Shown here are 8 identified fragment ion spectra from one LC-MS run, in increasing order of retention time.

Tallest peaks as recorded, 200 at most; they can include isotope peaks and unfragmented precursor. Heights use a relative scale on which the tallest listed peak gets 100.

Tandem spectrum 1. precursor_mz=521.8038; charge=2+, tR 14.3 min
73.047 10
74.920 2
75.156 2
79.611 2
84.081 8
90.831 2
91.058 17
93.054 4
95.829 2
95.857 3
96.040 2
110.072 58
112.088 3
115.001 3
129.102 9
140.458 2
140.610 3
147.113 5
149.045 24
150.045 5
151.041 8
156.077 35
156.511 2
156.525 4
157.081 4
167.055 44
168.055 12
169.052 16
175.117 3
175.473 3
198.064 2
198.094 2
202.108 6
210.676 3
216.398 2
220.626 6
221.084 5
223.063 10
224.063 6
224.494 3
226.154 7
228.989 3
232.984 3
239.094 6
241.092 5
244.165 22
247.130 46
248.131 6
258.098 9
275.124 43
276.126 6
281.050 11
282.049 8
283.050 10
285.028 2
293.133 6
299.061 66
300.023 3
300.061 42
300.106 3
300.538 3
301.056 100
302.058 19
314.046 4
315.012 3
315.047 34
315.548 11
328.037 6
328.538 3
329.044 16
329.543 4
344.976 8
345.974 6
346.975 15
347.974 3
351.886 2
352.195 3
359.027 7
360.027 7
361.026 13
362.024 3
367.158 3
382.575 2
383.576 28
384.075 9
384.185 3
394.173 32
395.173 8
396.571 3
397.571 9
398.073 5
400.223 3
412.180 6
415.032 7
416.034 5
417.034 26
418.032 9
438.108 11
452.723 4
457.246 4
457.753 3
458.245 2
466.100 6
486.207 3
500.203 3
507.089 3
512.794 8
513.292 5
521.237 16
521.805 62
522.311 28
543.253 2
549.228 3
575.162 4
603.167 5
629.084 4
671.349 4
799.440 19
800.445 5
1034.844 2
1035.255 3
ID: REQEKKPK (very likely, 90%)
Share of listed intensity explained: 15% | Protein's organism: Homo sapiens
Assigned peaks:
84.081  immonium K-17
112.088  immonium R-17
129.102  y1-18
147.113  y1
226.154  y2-18
244.165  y2
400.223  b6(2+)
512.794  precursor-18(2+)
513.292  precursor-18(2+) M+1
521.805  precursor(2+)
522.311  precursor(2+) M+1
543.253  b4
671.349  b5
799.440  b6
800.445  b6 M+1

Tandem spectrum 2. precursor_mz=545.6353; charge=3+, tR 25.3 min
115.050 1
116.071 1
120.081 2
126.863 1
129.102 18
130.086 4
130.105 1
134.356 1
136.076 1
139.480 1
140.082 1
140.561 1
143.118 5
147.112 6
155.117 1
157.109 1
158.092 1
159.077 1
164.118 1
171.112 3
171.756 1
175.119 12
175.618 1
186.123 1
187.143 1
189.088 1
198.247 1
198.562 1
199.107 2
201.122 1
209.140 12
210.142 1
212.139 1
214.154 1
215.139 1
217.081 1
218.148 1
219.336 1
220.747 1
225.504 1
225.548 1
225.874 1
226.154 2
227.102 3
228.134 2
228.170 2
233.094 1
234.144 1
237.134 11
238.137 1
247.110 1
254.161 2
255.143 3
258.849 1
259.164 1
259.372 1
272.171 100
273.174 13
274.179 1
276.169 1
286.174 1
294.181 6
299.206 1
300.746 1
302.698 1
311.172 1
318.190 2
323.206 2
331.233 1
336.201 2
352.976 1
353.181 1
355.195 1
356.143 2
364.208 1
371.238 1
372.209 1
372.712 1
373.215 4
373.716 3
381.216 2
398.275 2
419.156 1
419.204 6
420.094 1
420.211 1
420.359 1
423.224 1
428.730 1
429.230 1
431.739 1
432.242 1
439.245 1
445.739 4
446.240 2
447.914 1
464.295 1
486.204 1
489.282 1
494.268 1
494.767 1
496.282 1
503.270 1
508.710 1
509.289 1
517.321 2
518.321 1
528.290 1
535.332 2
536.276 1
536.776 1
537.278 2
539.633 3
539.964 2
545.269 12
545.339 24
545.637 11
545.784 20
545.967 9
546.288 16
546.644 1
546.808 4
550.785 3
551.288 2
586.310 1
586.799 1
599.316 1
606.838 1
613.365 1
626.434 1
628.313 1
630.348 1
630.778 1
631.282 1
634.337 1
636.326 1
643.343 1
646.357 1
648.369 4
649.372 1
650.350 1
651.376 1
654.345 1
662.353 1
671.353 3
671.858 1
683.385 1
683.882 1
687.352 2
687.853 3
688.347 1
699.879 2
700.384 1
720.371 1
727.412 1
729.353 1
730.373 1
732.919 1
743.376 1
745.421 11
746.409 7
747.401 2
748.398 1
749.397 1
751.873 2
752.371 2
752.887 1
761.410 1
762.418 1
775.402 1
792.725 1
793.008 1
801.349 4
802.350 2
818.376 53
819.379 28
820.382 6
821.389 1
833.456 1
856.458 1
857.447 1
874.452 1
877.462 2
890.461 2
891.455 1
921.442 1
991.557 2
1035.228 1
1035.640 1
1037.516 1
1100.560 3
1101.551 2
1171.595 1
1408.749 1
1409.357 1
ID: HVVKAPEEPPKEFK (near certain, 99%)
Share of listed intensity explained: 28% | Protein's organism: Homo sapiens
Assigned peaks:
120.081  immonium F
129.102  y1-18
130.086  y1-17
130.105  y1-18 M+1
147.112  y1
209.140  a2
210.142  a2 M+1
237.134  b2
238.137  b2 M+1
259.164  b5-18(2+)
276.169  y2-18
294.181  y2
299.206  int. VKA
318.190  b3-18
323.206  int. PPK
336.201  b3
355.195  int. PKE
356.143  int. PEE
364.208  y6-18(2+)
372.209  b7-18(2+)
372.712  b7-18(2+) M+1
373.215  y6(2+)
373.716  y6(2+) M+1
381.216  b7(2+)
398.275  int. VVKA
423.224  y3
428.730  y7-18(2+)
429.230  y7-18(2+) M+1
445.739  b8(2+)
446.240  b8(2+) M+1
464.295  b4
494.268  b9(2+)
494.767  b9(2+) M+1
517.321  b5-18
518.321  b5-18 M+1
535.332  b5
539.633  precursor-18(3+)
539.964  precursor-18(3+) M+1
545.637  precursor(3+)
545.967  precursor(3+) M+1
550.785  y9(2+)
551.288  y9(2+) M+1
586.310  y10(2+)
599.316  int. PPKEF
606.838  b11(2+)
648.369  y5
649.372  y5 M+1
650.350  y11(2+)
662.353  b12-18(2+)
671.353  b12(2+)
671.858  b12(2+) M+1
699.879  y12(2+)
700.384  y12(2+) M+1
727.412  y6-18
745.421  y6
856.458  y7-18
857.447  y7-17
874.452  y7
890.461  b8
1100.560  y9
1171.595  y10

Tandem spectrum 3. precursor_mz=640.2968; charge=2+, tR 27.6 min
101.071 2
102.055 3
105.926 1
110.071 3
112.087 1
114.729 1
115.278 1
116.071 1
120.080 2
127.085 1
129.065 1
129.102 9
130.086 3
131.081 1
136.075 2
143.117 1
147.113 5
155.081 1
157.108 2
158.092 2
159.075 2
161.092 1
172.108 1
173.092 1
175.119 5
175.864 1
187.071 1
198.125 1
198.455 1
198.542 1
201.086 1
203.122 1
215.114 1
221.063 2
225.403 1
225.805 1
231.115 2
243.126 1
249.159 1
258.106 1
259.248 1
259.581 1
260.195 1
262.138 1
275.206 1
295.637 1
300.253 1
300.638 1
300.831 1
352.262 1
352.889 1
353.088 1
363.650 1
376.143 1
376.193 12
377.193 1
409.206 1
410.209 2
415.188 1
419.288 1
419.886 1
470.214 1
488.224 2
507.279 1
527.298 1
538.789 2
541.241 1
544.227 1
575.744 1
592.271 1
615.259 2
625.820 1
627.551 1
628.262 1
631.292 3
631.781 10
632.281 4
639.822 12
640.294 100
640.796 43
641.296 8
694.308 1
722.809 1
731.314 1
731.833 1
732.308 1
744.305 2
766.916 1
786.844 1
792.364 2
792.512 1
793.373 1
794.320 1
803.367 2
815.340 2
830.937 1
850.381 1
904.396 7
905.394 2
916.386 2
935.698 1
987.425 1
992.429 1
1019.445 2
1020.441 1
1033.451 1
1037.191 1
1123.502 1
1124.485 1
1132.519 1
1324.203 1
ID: RMAEFGPDSGGR (very likely, 90%)
Share of listed intensity explained: 64% | Protein's organism: Homo sapiens
Assigned peaks:
102.055  immonium E
112.087  immonium R-17
120.080  immonium F
157.108  y1-18
158.092  y1-17
175.119  y1
215.114  y2-17
376.193  y4
377.193  y4 M+1
470.214  b4-18
488.224  b4
544.227  b11-18(2+)
628.262  y7-17
631.292  precursor-18(2+)
631.781  precursor-17(2+)
632.281  precursor-17(2+) M+1
640.294  precursor(2+)
640.796  precursor(2+) M+1
641.296  precursor(2+) M+2
792.364  y8
793.373  y8 M+1
904.396  b8
905.394  b8 M+1
992.429  y10
1123.502  y11

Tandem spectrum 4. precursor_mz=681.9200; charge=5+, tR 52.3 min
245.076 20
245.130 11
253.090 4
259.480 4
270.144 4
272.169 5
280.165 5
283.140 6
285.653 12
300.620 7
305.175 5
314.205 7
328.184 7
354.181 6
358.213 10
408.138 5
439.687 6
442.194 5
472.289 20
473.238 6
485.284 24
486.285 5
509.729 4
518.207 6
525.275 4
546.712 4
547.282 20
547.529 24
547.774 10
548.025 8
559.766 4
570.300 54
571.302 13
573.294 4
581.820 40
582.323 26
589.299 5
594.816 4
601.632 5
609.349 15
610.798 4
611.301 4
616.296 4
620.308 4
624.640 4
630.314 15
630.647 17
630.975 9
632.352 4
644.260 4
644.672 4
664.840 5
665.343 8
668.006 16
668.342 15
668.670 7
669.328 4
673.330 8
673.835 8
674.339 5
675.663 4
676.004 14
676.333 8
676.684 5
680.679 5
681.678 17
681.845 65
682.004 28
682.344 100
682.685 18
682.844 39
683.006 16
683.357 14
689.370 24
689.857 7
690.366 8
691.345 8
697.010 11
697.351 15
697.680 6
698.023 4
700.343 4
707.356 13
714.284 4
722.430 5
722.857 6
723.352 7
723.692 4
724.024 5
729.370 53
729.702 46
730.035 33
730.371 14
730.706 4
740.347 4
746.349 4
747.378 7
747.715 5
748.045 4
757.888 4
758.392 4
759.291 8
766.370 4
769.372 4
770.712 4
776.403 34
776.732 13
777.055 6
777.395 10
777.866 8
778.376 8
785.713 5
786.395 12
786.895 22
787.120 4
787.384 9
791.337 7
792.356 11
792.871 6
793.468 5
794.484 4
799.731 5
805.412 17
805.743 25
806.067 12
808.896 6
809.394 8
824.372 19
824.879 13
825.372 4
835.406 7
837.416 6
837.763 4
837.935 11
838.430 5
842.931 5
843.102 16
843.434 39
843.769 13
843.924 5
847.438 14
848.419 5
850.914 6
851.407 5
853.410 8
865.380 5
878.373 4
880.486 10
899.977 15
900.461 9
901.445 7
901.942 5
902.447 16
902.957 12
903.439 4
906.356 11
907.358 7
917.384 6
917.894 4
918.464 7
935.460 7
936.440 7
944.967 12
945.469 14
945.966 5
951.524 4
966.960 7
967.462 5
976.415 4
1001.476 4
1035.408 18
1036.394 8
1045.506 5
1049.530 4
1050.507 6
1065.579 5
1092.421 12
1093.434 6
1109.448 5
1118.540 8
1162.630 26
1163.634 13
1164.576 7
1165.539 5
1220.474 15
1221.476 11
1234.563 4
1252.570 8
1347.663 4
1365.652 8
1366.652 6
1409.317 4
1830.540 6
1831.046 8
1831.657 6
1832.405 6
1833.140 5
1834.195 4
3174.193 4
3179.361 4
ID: DEYVHDFEGQPSLSTEGHSIQTIQHPPSNR (very likely, 95%)
Share of listed intensity explained: 31% | Protein's organism: Homo sapiens
Assigned peaks:
245.076  b2
283.140  int. GQP
285.653  y5(2+)
354.181  y6(2+)
408.138  b3
473.238  y4
518.207  b8(2+)
525.275  y9(2+)
546.712  b9(2+)
570.300  y5
571.302  y5 M+1
589.299  y10(2+)
630.314  y17(3+)
630.647  y17(3+) M+1
644.260  b5
668.006  y18(3+)
668.342  y18(3+) M+1
668.670  y18(3+) M+2
689.370  y12(2+)
697.010  y19(3+)
697.351  y19(3+) M+1
697.680  y19(3+) M+2
707.356  y6
729.370  y20(3+)
729.702  y20(3+) M+1
730.035  y20(3+) M+2
730.371  y20(3+) M+3
757.888  y13(2+)
758.392  y13(2+) M+1
759.291  b6
777.395  y14-18(2+)
786.395  y14(2+)
786.895  y14(2+) M+1
835.406  y7
850.914  y15(2+)
901.445  y16(2+)
901.942  y16(2+) M+1
906.356  b7
907.358  b7 M+1
936.440  y17-17(2+)
944.967  y17(2+)
945.469  y17(2+) M+1
945.966  y17(2+) M+2
1035.408  b8
1049.530  y9
1092.421  b9
1093.434  b9 M+1
1220.474  b10
1221.476  b10 M+1

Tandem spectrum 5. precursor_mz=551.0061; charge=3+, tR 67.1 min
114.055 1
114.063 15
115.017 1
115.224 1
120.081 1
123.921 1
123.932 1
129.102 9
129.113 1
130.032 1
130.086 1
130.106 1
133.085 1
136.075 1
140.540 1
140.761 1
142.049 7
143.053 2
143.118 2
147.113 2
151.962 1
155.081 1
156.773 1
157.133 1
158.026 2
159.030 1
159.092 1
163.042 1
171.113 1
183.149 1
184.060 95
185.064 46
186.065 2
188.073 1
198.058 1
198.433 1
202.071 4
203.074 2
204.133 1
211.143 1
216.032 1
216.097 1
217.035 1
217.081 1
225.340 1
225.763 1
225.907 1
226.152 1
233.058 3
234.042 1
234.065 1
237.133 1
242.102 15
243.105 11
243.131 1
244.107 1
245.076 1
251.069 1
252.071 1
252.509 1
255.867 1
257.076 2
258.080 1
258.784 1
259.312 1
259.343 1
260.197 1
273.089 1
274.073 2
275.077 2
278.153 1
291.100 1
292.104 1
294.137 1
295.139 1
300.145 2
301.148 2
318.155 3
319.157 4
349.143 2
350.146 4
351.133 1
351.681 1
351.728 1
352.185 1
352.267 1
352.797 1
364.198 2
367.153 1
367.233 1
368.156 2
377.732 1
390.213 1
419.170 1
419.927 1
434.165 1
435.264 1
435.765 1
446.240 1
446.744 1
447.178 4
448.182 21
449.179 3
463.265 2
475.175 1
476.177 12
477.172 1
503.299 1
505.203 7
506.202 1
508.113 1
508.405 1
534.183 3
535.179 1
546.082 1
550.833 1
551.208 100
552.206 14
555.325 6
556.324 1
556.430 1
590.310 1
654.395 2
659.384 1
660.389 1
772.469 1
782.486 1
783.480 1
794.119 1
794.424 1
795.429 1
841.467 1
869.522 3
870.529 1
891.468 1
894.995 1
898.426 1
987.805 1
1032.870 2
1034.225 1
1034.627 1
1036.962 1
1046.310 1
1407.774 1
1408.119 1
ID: RGLIDVKPLGVIWGK (very likely, 90%)
Share of listed intensity explained: 7% | Protein's organism: Homo sapiens
Assigned peaks:
129.102  y1-18
129.113  a1
130.086  y1-17
147.113  y1
159.092  immonium W
204.133  y2
390.213  y3
435.264  y8(2+)
435.765  y8(2+) M+1
503.299  y4
555.325  b5
556.324  b5 M+1
654.395  b6
659.384  y6
660.389  y6 M+1
772.469  y7
782.486  b7
869.522  y8
870.529  y8 M+1

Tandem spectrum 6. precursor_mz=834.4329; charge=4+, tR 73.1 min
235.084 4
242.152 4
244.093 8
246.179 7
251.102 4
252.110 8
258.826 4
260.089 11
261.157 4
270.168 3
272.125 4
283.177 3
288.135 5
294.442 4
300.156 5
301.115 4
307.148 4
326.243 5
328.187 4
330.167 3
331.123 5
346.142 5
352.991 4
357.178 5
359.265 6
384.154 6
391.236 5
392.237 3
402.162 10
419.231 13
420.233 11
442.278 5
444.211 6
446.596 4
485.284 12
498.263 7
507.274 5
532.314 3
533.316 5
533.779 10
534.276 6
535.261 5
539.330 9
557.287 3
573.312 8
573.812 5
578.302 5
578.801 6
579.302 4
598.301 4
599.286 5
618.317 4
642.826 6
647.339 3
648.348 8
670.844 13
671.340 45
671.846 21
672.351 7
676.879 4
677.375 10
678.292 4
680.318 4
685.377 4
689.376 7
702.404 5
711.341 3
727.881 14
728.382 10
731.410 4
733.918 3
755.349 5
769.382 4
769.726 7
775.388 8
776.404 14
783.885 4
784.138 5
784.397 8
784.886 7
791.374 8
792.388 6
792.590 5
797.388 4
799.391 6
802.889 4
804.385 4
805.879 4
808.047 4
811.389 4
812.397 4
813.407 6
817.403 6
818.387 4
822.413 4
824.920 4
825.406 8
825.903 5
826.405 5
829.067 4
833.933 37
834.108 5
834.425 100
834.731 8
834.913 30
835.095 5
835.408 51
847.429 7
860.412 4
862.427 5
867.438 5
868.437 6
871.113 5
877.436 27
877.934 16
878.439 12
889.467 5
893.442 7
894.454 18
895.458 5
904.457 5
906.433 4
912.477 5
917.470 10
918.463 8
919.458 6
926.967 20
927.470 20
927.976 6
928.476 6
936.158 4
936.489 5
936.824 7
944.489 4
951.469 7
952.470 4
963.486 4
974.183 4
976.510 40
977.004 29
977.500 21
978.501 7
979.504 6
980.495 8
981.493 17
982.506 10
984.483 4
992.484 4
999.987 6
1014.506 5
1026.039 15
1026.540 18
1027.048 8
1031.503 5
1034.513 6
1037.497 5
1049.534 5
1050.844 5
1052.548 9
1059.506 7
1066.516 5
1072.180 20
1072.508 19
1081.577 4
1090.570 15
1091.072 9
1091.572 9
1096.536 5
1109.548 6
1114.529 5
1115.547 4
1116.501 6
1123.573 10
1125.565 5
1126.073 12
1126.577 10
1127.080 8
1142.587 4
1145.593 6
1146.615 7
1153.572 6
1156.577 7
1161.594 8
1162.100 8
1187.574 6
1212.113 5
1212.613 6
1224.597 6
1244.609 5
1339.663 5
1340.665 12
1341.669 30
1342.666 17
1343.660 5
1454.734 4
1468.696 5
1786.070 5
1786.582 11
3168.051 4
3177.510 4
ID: TVNELQNLTAAEVVVPRDQTPDENDQVIVK (very likely, 90%)
Share of listed intensity explained: 33% | Protein's organism: Homo sapiens
Assigned peaks:
246.179  y2
272.125  int. AAE
300.156  int. AEV
328.187  int. EVV
357.178  int. NEL
359.265  y3
444.211  b4
557.287  b5
578.801  y10(2+)
579.302  y10(2+) M+1
618.317  y16(3+)
784.397  y28(4+)
799.391  b7
834.425  precursor(4+)
868.437  y15-18(2+)
877.436  y15(2+)
877.934  y15(2+) M+1
878.439  y15(2+) M+2
894.454  b8-18
895.458  b8-18 M+1
912.477  b8
926.967  y16(2+)
927.470  y16(2+) M+1
927.976  y16(2+) M+2
928.476  y16(2+) M+3
944.489  y8
976.510  y17(2+)
977.004  y17(2+) M+1
977.500  y17(2+) M+2
1026.039  y18(2+)
1026.540  y18(2+) M+1
1027.048  y18(2+) M+2
1059.506  y9
1090.570  y19(2+)
1091.072  y19(2+) M+1
1091.572  y19(2+) M+2
1126.073  y20(2+)
1126.577  y20(2+) M+1
1127.080  y20(2+) M+2
1156.577  y10
1161.594  y21(2+)
1162.100  y21(2+) M+1
1187.574  b22-17(2+)
1212.113  y22(2+)
1212.613  y22(2+) M+1

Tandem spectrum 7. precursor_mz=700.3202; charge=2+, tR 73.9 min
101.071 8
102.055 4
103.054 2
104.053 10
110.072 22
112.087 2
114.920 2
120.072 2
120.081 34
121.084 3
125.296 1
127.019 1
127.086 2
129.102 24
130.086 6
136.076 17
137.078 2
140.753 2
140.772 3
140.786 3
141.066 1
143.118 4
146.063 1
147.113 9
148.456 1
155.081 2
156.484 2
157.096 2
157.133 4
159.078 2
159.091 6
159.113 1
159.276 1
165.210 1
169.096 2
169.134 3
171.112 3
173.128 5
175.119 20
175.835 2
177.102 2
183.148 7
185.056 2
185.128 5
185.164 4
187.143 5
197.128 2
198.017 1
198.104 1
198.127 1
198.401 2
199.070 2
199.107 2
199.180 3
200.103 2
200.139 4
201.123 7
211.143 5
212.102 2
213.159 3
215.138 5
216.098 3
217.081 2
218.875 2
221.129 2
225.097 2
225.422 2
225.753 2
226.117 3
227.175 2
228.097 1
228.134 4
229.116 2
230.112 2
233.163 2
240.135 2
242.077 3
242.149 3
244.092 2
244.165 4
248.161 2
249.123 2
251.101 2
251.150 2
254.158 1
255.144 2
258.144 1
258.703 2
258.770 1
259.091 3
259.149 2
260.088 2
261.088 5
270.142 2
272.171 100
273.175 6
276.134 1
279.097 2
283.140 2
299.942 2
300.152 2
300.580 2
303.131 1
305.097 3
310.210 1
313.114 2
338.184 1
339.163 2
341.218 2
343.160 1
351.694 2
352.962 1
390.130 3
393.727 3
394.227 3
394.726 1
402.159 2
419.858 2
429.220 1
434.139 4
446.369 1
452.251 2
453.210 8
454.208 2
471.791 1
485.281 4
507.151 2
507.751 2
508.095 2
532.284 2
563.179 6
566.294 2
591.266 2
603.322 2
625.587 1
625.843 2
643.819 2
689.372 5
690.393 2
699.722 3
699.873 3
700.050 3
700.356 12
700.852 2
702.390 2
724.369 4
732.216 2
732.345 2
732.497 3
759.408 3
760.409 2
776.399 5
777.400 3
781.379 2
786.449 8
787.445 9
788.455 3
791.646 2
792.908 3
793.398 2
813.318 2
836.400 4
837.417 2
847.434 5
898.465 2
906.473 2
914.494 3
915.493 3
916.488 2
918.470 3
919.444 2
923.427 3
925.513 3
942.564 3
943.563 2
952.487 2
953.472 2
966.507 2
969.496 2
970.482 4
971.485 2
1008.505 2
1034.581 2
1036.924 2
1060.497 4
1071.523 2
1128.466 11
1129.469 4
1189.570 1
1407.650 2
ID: [Acetyl]-MMEELHSLDPR (near certain, 99%)
Share of listed intensity explained: 30% | Protein's organism: Homo sapiens
Assigned peaks:
102.055  immonium E
104.053  immonium M
110.072  immonium H
112.087  immonium R-17
146.063  a1
175.119  y1
254.158  y2-18
255.144  y2-17
272.171  y2
273.175  y2 M+1
305.097  b2
390.130  int. MEE
434.139  b3
453.210  int. HSLD
563.179  b4
724.369  y6
813.318  b6
966.507  y8
1128.466  b9
1129.469  b9 M+1

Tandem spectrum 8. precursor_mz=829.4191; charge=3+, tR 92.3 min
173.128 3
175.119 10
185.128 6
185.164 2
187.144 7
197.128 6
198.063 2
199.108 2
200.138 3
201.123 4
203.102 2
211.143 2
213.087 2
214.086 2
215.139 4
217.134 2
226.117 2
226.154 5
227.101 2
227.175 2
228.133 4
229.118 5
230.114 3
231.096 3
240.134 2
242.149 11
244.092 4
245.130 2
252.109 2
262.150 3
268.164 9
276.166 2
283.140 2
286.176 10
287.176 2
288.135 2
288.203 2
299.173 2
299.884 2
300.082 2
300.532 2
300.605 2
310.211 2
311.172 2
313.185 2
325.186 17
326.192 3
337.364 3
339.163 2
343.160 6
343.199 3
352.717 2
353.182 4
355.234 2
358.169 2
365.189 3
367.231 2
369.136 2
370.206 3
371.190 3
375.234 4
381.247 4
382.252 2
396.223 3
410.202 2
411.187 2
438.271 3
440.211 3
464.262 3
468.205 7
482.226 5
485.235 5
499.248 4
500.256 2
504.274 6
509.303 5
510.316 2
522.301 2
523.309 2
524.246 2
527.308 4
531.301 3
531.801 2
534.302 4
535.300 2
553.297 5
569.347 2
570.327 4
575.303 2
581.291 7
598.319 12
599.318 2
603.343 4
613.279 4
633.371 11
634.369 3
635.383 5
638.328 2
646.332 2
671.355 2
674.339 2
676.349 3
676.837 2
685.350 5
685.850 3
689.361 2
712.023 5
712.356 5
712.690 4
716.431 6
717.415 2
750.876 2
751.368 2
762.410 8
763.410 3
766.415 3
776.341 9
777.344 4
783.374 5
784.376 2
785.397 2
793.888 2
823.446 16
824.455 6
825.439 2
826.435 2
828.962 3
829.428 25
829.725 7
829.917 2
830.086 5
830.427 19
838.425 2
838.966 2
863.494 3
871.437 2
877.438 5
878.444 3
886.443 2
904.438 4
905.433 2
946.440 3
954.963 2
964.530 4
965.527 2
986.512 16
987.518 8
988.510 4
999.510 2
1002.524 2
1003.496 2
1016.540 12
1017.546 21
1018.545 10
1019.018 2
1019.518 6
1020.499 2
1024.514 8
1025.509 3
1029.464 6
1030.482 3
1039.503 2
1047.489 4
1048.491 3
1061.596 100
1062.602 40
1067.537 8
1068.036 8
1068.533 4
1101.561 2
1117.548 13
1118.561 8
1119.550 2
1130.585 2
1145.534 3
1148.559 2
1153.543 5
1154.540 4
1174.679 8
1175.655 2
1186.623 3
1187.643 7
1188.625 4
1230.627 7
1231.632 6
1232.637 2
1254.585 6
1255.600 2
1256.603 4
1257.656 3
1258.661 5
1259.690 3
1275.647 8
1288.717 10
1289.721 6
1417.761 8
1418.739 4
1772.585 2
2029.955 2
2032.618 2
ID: [Gln->pyro-Glu]-QAGIPKEEEYKLMYGMLFSIR (near certain, 99%)
Share of listed intensity explained: 19% | Protein's organism: Homo sapiens
Assigned peaks:
175.119  y1
288.203  y2
325.186  a4
326.192  a4 M+1
353.182  b4
375.234  y3
410.202  b8-17(2+)
522.301  y4
523.309  y4 M+1
635.383  y5
671.355  y11-17(2+)
676.349  b12-18(2+)
676.837  b12-17(2+)
685.350  b12(2+)
685.850  b12(2+) M+1
689.361  b7-18
750.876  b13(2+)
766.415  y6
823.446  y7
824.455  y7 M+1
946.440  y15-17(2+)
954.963  y15(2+)
986.512  y8
987.518  y8 M+1
1019.018  y16(2+)
1047.489  b18-18(2+)
1067.537  y17(2+)
1068.036  y17(2+) M+1
1068.533  y17(2+) M+2
1117.548  y9
1118.561  y9 M+1
1230.627  y10
1231.632  y10 M+1
1232.637  y10 M+2
1256.603  b11
Probable second peptide in the scan: AAVENLPTFLVELSR, 2+, precursor 829.96. Ions: b3 242.149, y2 262.150, b4 371.190, b5 485.235, y4 504.274, b6 598.319, y5 603.343, y6 716.431, y7 863.494, y9 1061.596, y10 1174.679, y11 1288.717, y12 1417.761

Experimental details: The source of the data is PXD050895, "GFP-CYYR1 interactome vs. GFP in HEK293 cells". Sample origin: Homo sapiens. Experimental condition: strain: HEK293; material: cell lysate; extract: GFP-Trap affinity pull-down. For digestion, trypsin was used. Instrument and fragmentation method: Q Exactive HF-X, HCD.